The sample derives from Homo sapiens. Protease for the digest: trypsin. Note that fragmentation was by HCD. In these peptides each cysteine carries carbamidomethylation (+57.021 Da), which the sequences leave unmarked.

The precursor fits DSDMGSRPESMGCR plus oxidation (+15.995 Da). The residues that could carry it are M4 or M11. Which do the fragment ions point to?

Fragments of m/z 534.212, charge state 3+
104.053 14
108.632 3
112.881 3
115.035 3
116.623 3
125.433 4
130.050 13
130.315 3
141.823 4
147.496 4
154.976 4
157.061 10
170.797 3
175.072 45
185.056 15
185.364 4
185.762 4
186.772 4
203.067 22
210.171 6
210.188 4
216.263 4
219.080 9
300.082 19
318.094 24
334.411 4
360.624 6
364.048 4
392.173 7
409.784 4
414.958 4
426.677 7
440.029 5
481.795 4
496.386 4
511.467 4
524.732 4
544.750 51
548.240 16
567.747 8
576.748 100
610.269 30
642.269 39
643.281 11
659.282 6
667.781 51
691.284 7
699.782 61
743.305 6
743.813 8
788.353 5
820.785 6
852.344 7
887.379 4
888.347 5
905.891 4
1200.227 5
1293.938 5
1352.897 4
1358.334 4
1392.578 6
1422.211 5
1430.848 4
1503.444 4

The ions y9(2+) at 548.240, y10(2+) at 576.748 and y7 at 852.344 fit M11 and not M4. It is on M11, making the peptide DSDMGSRPESM[Oxidation]GCR.

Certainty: 99%
Ion assignments:
392.173,y3
852.344,y7
426.677,y7(2+)
548.240,y9(2+)
576.748,y10(2+)
642.269,y11(2+)
699.782,y12(2+)
743.305,y13(2+)
203.067,b2
318.094,b3
691.284,y6-CH4SO
544.750,y10-CH4SO(2+)
567.747,y10-H2O(2+)
610.269,y11-CH4SO(2+)
667.781,y12-CH4SO(2+)
185.056,b2-H2O
300.082,b3-H2O
175.072,a2
104.053,imm M
743.813,y13(2+) 13C